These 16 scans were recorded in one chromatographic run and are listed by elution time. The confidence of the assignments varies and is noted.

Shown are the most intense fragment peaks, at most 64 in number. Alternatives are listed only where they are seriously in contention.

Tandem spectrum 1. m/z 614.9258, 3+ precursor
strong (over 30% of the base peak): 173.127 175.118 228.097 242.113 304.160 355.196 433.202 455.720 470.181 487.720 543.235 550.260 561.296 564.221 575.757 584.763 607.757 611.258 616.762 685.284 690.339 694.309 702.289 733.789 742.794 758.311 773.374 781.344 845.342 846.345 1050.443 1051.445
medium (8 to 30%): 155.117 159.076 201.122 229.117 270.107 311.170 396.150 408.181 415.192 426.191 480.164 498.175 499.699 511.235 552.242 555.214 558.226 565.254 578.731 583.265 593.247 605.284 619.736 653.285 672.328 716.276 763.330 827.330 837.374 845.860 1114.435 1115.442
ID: ASSLDLEEHM(ox)EKEER, carrying an aluminium ion in place of three protons (+23.958 Da) at an undetermined site [fairly high, 90%]
Protein: Hemerythrin HHE cation binding domain protein (Fjoh_4057, A5FCK3)
Fragment ions: [(175.118, "y1"), (304.160, "y2"), (433.202, "y3"), (561.296, "y4"), (690.339, "y5"), (837.374, "y6"), (487.720, "y7++"), (552.242, "y8++"), (616.762, "y9++"), (742.794, "y11++"), (159.076, "b2"), (498.175, "b5"), (611.258, "b6"), (415.192, "y3-H2O"), (672.328, "y5-H2O"), (773.374, "y6-CH4SO"), (455.720, "y7-CH4SO++"), (543.235, "y8-H2O++"), (584.763, "y9-CH4SO++"), (607.757, "y9-H2O++"), (733.789, "y11-H2O++"), (228.097, "b3-H2O"), (480.164, "b5-H2O"), (593.247, "b6-H2O"), (470.181, "a5"), (583.265, "a6"), (396.150, "int(EEH)")]

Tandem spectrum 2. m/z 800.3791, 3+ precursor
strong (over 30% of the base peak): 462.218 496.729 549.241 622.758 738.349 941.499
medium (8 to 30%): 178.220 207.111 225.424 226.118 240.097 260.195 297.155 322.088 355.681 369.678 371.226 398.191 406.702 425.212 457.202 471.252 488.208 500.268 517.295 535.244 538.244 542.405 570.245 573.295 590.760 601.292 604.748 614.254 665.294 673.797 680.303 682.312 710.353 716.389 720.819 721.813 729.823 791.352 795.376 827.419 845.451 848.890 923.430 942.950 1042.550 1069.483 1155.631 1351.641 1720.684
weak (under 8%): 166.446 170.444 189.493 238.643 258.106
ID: SDRELHGQC(pam)M(ox)ITPQAQQEIK [fairly high, 90%]
Protein: Aconitase (Fjoh_1951, A5FII7)
Fragment ions: [(260.195, "y2"), (517.295, "y4"), (716.389, "y6"), (941.499, "y8"), (471.252, "y8++"), (1042.550, "y9"), (1155.631, "y10"), (488.208, "b4"), (601.292, "b5"), (738.349, "b6"), (369.678, "b6++"), (795.376, "b7"), (398.191, "b7++"), (923.430, "b8"), (462.218, "b8++"), (549.241, "b9++"), (622.758, "b10++"), (729.823, "b12++"), (371.226, "y3-H2O"), (500.268, "y4-NH3"), (827.419, "y7-NH3"), (720.819, "b12-H2O++"), (573.295, "a5"), (710.353, "a6"), (226.118, "int(PQ)"), (240.097, "int(QE-H2O)"), (258.106, "int(QE)"), (297.155, "int(PQA)"), (322.088, "int(C(pam)M(ox))"), (425.212, "int(PQAQ)"), (457.202, "int(AQQE)"), (682.312, "int(PQAQQE)")]

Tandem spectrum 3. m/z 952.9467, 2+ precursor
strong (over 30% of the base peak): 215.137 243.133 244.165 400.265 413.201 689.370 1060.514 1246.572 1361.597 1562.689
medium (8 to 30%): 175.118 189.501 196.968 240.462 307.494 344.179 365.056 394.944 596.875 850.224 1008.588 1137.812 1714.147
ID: IETSIDGENQEAW(diox)RPK [fairly high, 85%]
Protein: Candidate deacetylase Carbohydrate esterase family 14 (Fjoh_4717, A5FAR1)
Fragment ions: [(244.165, "y2"), (400.265, "y3"), (689.370, "y5"), (1060.514, "y8"), (1246.572, "y10"), (1361.597, "y11"), (243.133, "b2"), (344.179, "b3"), (413.201, "b4-H2O"), (215.137, "a2")]

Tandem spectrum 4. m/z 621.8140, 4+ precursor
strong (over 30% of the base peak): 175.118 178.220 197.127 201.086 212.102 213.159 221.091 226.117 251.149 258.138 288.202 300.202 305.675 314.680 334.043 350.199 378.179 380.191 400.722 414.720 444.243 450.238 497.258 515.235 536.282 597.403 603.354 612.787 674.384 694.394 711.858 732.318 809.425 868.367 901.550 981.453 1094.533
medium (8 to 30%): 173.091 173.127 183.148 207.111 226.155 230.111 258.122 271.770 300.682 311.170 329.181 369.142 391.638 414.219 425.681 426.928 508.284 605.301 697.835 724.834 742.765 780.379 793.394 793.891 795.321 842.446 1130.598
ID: (+26)-HIHTLAEAYGATVILHTDHC(cam)AK [medium, 65%]
Fragment ions: [(378.179, "y3"), (515.235, "y4"), (258.122, "y4++"), (868.367, "y7"), (981.453, "y8"), (1094.533, "y9"), (711.858, "y13++"), (793.394, "y14++"), (414.219, "b3"), (258.138, "b4++"), (314.680, "b5++"), (350.199, "b6++"), (414.720, "b7++"), (450.238, "b8++"), (425.681, "y7-H2O++"), (497.258, "b4-H2O"), (305.675, "b5-H2O++"), (212.102, "int(GAT-H2O)"), (230.111, "int(GAT)"), (329.181, "int(GATV)"), (793.891, "y14++ isotope")]

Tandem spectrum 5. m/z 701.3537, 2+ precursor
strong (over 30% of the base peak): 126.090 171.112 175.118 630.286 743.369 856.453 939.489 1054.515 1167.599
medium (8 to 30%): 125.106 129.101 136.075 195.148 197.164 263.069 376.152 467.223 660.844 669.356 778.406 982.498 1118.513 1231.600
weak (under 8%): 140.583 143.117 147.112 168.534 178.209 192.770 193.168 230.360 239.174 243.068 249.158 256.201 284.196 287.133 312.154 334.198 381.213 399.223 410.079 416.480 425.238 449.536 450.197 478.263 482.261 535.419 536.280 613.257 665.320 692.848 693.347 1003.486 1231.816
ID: (ac)-KLDM(ox)IIYYER [fairly high, 90%]
Protein: DNA-directed RNA polymerase subunit beta' (rpoC, A5FIJ4)
Fragment ions: [(175.118, "y1"), (467.223, "y3"), (630.286, "y4"), (743.369, "y5"), (856.453, "y6"), (1003.486, "y7"), (1118.513, "y8"), (1231.600, "y9"), (171.112, "b1"), (284.196, "b2"), (399.223, "b3"), (287.133, "y2-NH3"), (450.197, "y3-NH3"), (613.257, "y4-NH3"), (939.489, "y7-CH4SO"), (1054.515, "y8-CH4SO"), (1167.599, "y9-CH4SO"), (381.213, "b3-H2O"), (482.261, "b4-CH4SO"), (143.117, "a1"), (256.201, "a2"), (669.356, "parent-CH4SO++"), (692.848, "parent-NH3++"), (376.152, "int(LDM(ox))"), (136.075, "Y immonium"), (693.347, "parent-NH3++ isotope")]

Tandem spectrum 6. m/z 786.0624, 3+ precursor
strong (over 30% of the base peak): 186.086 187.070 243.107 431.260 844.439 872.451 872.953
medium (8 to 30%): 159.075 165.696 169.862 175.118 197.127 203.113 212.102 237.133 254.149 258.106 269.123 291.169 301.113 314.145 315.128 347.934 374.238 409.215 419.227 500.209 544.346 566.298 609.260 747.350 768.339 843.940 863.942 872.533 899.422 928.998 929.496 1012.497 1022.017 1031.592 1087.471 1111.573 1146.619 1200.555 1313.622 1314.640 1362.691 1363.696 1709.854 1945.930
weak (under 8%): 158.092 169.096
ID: ADAGGQIGPNLTDDRW(diox)ILGGGIK [fairly high, 85%]
Protein: Cytochrome c, class I (Fjoh_2538, A5FGW1)
Fragment ions: [(374.238, "y4"), (431.260, "y5"), (544.346, "y6"), (1031.592, "y9"), (1146.619, "y10"), (1362.691, "y12"), (843.940, "y15++"), (872.451, "y16++"), (928.998, "y17++"), (187.070, "b2"), (258.106, "b3"), (315.128, "b4"), (500.209, "b6"), (863.942, "y16-NH3++"), (159.075, "a2"), (186.086, "int(AGG)"), (243.107, "int(GGQ)"), (269.123, "int(GPN)"), (301.113, "int(DAGG)"), (314.145, "int(AGGQ)"), (872.953, "y16++ isotope"), (929.496, "y17++ isotope"), (1363.696, "y12 isotope")]

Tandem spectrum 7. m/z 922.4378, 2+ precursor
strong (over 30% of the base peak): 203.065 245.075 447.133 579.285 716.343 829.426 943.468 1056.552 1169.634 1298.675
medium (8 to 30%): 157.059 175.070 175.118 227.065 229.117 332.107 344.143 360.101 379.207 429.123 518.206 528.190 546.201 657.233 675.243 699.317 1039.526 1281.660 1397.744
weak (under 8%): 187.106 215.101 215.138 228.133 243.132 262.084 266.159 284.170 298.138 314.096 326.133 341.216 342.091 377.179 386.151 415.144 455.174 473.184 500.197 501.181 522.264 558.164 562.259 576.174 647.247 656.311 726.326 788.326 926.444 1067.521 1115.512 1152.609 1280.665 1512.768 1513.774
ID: SDEDVEILNIHGE(me)GFR [fairly high, 90%]
Protein: Two component transcriptional regulator, winged helix family (Fjoh_3460, A5FEA3)
Fragment ions: [(175.118, "y1"), (379.207, "y3"), (522.264, "y4"), (579.285, "y5"), (716.343, "y6"), (829.426, "y7"), (943.468, "y8"), (1056.552, "y9"), (1169.634, "y10"), (1298.675, "y11"), (1397.744, "y12"), (1512.768, "y13"), (203.065, "b2"), (332.107, "b3"), (447.133, "b4"), (546.201, "b5"), (675.243, "b6"), (788.326, "b7"), (562.259, "y5-NH3"), (699.317, "y6-NH3"), (926.444, "y8-NH3"), (1039.526, "y9-NH3"), (1152.609, "y10-NH3"), (1280.665, "y11-H2O"), (1281.660, "y11-NH3"), (314.096, "b3-H2O"), (429.123, "b4-H2O"), (528.190, "b5-H2O"), (657.233, "b6-H2O"), (175.070, "a2"), (518.206, "a5"), (647.247, "a6"), (187.106, "int(DV-CO)"), (215.101, "int(DV)"), (215.138, "int(EI-CO)"), (227.065, "int(DE-H2O)"), (228.133, "int(LN)"), (229.117, "int(VE)"), (243.132, "int(EI)"), (245.075, "int(DE)"), (326.133, "int(EDV-H2O)"), (341.216, "int(ILN)"), (342.091, "int(DED-H2O)"), (344.143, "int(EDV)"), (360.101, "int(DED)"), (473.184, "int(EDVE)"), (1513.774, "y13 isotope")]

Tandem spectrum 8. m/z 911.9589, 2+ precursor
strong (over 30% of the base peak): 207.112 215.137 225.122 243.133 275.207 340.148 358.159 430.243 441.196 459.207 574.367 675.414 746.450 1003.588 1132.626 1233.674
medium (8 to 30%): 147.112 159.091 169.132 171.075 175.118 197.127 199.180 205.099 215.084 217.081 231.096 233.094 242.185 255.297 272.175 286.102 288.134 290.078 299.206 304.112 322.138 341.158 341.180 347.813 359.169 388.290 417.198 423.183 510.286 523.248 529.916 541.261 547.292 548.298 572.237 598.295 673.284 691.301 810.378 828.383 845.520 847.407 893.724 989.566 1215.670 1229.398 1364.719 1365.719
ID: (ac)-LSDTMTEGTVATWLKK [fairly high, 90%]
Protein: Dihydrolipoamide acetyltransferase component of pyruvate dehydrogenase complex (Fjoh_1552, A5FJN7)
Fragment ions: [(147.112, "y1"), (275.207, "y2"), (388.290, "y3"), (574.367, "y4"), (675.414, "y5"), (746.450, "y6"), (845.520, "y7"), (1003.588, "y9"), (1132.626, "y10"), (1233.674, "y11"), (1364.719, "y12"), (243.133, "b2"), (358.159, "b3"), (459.207, "b4"), (1215.670, "y11-H2O"), (225.122, "b2-H2O"), (340.148, "b3-H2O"), (441.196, "b4-H2O"), (572.237, "b5-H2O"), (673.284, "b6-H2O"), (215.137, "a2"), (205.099, "int(TM-CO)"), (215.084, "int(TM-H2O)"), (217.081, "int(DT)"), (231.096, "int(TE)"), (233.094, "int(TM)"), (242.185, "int(LK)"), (286.102, "int(SDT-H2O)"), (288.134, "int(TW)"), (304.112, "int(SDT)"), (341.158, "int(ATW-H2O)"), (359.169, "int(ATW)"), (159.091, "W immonium"), (1365.719, "y12 isotope")]

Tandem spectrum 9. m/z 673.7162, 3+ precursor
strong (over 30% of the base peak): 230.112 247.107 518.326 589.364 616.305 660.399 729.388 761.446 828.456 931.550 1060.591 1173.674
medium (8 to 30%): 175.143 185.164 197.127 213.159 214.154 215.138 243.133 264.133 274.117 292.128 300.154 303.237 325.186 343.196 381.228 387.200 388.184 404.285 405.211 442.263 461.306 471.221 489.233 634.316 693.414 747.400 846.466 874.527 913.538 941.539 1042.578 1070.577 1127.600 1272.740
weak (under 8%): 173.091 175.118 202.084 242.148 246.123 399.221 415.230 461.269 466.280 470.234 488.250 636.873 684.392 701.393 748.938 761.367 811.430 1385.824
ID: QYLTQIVIEGITAAGGTKK(me2) [low, 50%] or QYLTQIVIEGITAAGGTK(me2)K [low, 40%]
The site of the modification is ambiguous.
Protein: Large ribosomal subunit protein bL21 (rplU, A5FJP5)
Fragment ions for the first candidate: [(175.143, "y1"), (303.237, "y2"), (404.285, "y3"), (461.306, "y4"), (518.326, "y5"), (589.364, "y6"), (660.399, "y7"), (761.446, "y8"), (381.228, "y8++"), (874.527, "y9"), (931.550, "y10"), (466.280, "y10++"), (1060.591, "y11"), (1173.674, "y12"), (1272.740, "y13"), (636.873, "y13++"), (1385.824, "y14"), (693.414, "y14++"), (292.128, "b2"), (405.211, "b3"), (634.316, "b5"), (747.400, "b6"), (846.466, "b7"), (913.538, "y10-H2O"), (1042.578, "y11-H2O"), (748.938, "y15-NH3++"), (274.117, "b2-H2O"), (387.200, "b3-H2O"), (388.184, "b3-NH3"), (488.250, "b4-H2O"), (489.233, "b4-NH3"), (616.305, "b5-H2O"), (729.388, "b6-H2O"), (828.456, "b7-H2O"), (941.539, "b8-H2O"), (1070.577, "b9-H2O"), (1127.600, "b10-H2O"), (264.133, "a2"), (173.091, "int(TA)"), (185.164, "int(IV-CO)"), (197.127, "int(LT-H2O)"), (213.159, "int(IV)"), (214.154, "int(QI-CO)"), (215.138, "int(LT)"), (230.112, "int(TQ)"), (242.148, "int(QI)"), (243.133, "int(IE)"), (300.154, "int(IEG)"), (325.186, "int(LTQ-H2O)"), (343.196, "int(LTQ)"), (399.221, "int(VIEG)"), (442.263, "int(TQIV)")]

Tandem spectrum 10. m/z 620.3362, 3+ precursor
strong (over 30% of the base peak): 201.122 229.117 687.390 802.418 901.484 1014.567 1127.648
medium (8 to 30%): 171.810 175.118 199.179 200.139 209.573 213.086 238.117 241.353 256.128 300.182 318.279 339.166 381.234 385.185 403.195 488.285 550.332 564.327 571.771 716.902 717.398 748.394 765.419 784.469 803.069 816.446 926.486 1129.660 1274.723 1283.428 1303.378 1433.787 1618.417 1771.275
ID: VETPGTFILVDHSIFR(me2) [low, 55%]
Fragment ions: [(550.332, "y4"), (687.390, "y5"), (802.418, "y6"), (901.484, "y7"), (1014.567, "y8"), (1127.648, "y9"), (564.327, "y9++"), (1274.723, "y10"), (716.902, "y12++"), (765.419, "y13++"), (229.117, "b2"), (201.122, "a2"), (238.117, "int(TPG-H2O)"), (256.128, "int(TPG)"), (403.195, "int(PGTF)")]

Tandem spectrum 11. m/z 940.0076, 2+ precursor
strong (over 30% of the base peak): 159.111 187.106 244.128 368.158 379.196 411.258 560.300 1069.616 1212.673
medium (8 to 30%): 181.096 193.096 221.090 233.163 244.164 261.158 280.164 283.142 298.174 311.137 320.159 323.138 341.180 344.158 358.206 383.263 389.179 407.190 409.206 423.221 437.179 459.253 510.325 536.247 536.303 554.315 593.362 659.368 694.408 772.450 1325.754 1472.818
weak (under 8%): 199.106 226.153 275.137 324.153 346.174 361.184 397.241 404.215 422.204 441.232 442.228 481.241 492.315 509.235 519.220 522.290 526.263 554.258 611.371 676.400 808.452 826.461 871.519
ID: SVGYFIE(me)PTVIVTTNPK [fairly high, 90%]
Protein: L-glutamate gamma-semialdehyde dehydrogenase (Fjoh_1753, A5FJ30)
Fragment ions: [(244.164, "y2"), (358.206, "y3"), (459.253, "y4"), (560.300, "y5"), (659.368, "y6"), (772.450, "y7"), (871.519, "y8"), (1069.616, "y10"), (1212.673, "y11"), (1325.754, "y12"), (1472.818, "y13"), (187.106, "b2"), (244.128, "b3"), (407.190, "b4"), (554.258, "b5"), (226.153, "y2-H2O"), (341.180, "y3-NH3"), (442.228, "y4-NH3"), (389.179, "b4-H2O"), (536.247, "b5-H2O"), (159.111, "a2"), (379.196, "a4"), (526.263, "a5"), (181.096, "int(PT-H2O)"), (193.096, "int(GY-CO)"), (199.106, "int(PT)"), (221.090, "int(GY)"), (233.163, "int(FI-CO)"), (261.158, "int(FI)"), (280.164, "int(PTV-H2O)"), (283.142, "int(YF-CO)"), (298.174, "int(PTV)"), (311.137, "int(YF)"), (320.159, "int(VGY)"), (368.158, "int(GYF)"), (404.215, "int(FIE(me))"), (411.258, "int(PTVI)"), (441.232, "int(E(me)PTV)"), (481.241, "int(GYFI)"), (510.325, "int(PTVIV)"), (611.371, "int(PTVIVT)")]

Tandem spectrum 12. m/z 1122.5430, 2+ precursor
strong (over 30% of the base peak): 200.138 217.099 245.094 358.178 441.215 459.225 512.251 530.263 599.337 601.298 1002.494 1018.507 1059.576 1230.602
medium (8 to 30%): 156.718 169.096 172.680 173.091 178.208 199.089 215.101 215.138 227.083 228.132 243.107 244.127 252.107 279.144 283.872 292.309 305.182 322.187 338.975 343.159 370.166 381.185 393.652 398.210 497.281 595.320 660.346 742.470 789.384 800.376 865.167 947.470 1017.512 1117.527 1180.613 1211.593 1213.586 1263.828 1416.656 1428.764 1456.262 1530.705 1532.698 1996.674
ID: (ac)-AMITAALNGELDNVEYVNHK [fairly high, 90%]
Protein: Phosphoenolpyruvate carboxykinase (ATP) (pckA, A5FK68)
Fragment ions: [(398.210, "y3"), (497.281, "y4"), (660.346, "y5"), (789.384, "y6"), (1002.494, "y8"), (1117.527, "y9"), (1230.602, "y10"), (1416.656, "y12"), (1530.705, "y13"), (245.094, "b2"), (358.178, "b3"), (459.225, "b4"), (530.263, "b5"), (601.298, "b6"), (381.185, "y3-NH3"), (1213.586, "y10-NH3"), (227.083, "b2-H2O"), (441.215, "b4-H2O"), (512.251, "b5-H2O"), (217.099, "a2"), (173.091, "int(TA)"), (200.138, "int(LN-CO)"), (215.138, "int(IT)"), (228.132, "int(LN)"), (244.127, "int(TAA)"), (252.107, "int(NH)"), (343.159, "int(LDN)")]

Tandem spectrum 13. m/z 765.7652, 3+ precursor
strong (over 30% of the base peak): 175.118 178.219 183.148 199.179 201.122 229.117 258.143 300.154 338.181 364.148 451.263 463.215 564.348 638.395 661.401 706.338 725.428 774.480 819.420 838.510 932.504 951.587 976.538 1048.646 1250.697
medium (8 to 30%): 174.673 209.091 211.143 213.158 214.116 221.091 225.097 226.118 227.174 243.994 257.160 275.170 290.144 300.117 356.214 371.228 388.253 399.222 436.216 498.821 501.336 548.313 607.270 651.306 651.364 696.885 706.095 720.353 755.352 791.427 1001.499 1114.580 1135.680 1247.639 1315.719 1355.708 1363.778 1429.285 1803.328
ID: unassigned

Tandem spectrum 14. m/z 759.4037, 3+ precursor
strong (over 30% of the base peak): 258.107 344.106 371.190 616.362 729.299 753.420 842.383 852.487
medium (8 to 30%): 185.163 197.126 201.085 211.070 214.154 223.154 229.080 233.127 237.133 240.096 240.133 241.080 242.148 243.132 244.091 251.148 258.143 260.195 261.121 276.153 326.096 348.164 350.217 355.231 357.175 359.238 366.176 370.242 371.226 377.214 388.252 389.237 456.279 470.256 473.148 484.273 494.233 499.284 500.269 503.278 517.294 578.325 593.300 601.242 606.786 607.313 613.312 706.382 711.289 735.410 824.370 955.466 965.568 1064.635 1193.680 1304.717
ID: (+26)-DSDEKQLLQEVLVHLDQLK [fairly high, 90%]
Protein: Aromatic amino acid hydroxylase (Fjoh_1902, A5FIM7)
Fragment ions: [(260.195, "y2"), (388.252, "y3"), (503.278, "y4"), (616.362, "y5"), (753.420, "y6"), (377.214, "y6++"), (852.487, "y7"), (965.568, "y8"), (1064.635, "y9"), (1193.680, "y10"), (229.080, "b2"), (344.106, "b3"), (473.148, "b4"), (601.242, "b5"), (729.299, "b6"), (842.383, "b7"), (955.466, "b8"), (606.786, "b10++"), (370.242, "y3-H2O"), (371.226, "y3-NH3"), (735.410, "y6-H2O"), (1304.717, "y11-NH3"), (211.070, "b2-H2O"), (326.096, "b3-H2O"), (711.289, "b6-H2O"), (824.370, "b7-H2O"), (201.085, "a2"), (214.154, "int(QL-CO)"), (223.154, "int(HL-CO)"), (237.133, "int(VH)"), (240.096, "int(QE-H2O)"), (240.133, "int(EK-H2O)"), (242.148, "int(QL)"), (244.091, "int(DQ)"), (251.148, "int(HL)"), (258.107, "int(QE)"), (258.143, "int(EK)"), (350.217, "int(LVH)"), (355.231, "int(QLL)"), (357.175, "int(QEV)"), (366.176, "int(HLD)"), (371.190, "int(LQE)"), (470.256, "int(LQEV)"), (484.273, "int(LLQE)"), (494.233, "int(HLDQ)"), (499.284, "int(EKQL)")]

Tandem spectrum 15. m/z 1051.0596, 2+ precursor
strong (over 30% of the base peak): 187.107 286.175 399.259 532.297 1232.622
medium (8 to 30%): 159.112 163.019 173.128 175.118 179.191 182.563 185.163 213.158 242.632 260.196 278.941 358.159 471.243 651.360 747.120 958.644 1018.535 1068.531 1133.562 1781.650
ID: SVVIIEDIVDTGNTIE(me)ELK [very low, 20%] or SVVIIEDIVDTGNTIEE(me)LK [very low, 20%]
The site of the modification is ambiguous.
Fragment ions for the first candidate: [(260.196, "y2"), (532.297, "y4"), (1018.535, "y9"), (1133.562, "y10"), (1232.622, "y11"), (187.107, "b2"), (286.175, "b3"), (399.259, "b4"), (159.112, "a2"), (185.163, "int(VI-CO)"), (213.158, "int(VI)"), (358.159, "int(IED)"), (471.243, "int(IIED)")]

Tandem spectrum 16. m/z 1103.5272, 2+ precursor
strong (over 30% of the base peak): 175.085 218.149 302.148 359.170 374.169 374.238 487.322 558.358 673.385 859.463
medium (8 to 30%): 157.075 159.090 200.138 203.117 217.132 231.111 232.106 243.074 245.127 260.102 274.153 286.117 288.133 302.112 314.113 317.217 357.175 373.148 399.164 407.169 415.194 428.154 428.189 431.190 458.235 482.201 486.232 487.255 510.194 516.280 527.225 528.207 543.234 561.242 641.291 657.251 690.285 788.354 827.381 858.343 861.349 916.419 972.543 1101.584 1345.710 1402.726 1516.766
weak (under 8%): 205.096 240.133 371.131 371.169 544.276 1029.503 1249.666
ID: (ac)-AGFGWENGPFEIWDAIGVAK [medium, 75%]
Fragment ions: [(218.149, "y2"), (317.217, "y3"), (374.238, "y4"), (487.322, "y5"), (558.358, "y6"), (673.385, "y7"), (859.463, "y8"), (972.543, "y9"), (1101.584, "y10"), (1345.710, "y12"), (1402.726, "y13"), (1516.766, "y14"), (561.242, "b5"), (690.285, "b6"), (861.349, "b8"), (200.138, "y2-H2O"), (543.234, "b5-H2O"), (205.096, "int(GF)"), (217.132, "int(PF-CO)"), (245.127, "int(PF)"), (302.112, "int(WD)"), (302.148, "int(GPF)"), (357.175, "int(DAIG)"), (373.148, "int(GWE)"), (374.169, "int(PFE)"), (415.194, "int(IWD)"), (431.190, "int(GPFE)"), (486.232, "int(IWDA)"), (487.255, "int(PFEI)"), (788.354, "int(PFEIWD)"), (159.090, "W immonium")]

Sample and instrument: Taxonomy: Flavobacterium johnsoniae UW101. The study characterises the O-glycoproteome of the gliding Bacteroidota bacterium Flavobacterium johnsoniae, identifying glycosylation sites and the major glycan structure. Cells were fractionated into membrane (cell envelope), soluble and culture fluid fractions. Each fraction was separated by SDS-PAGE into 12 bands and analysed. The sample: strain: UW101; material: soluble fraction; extract: SDS-PAGE gel bands, trypsin digest. Digestion was done with trypsin. Spectra from Orbitrap Fusion Lumos.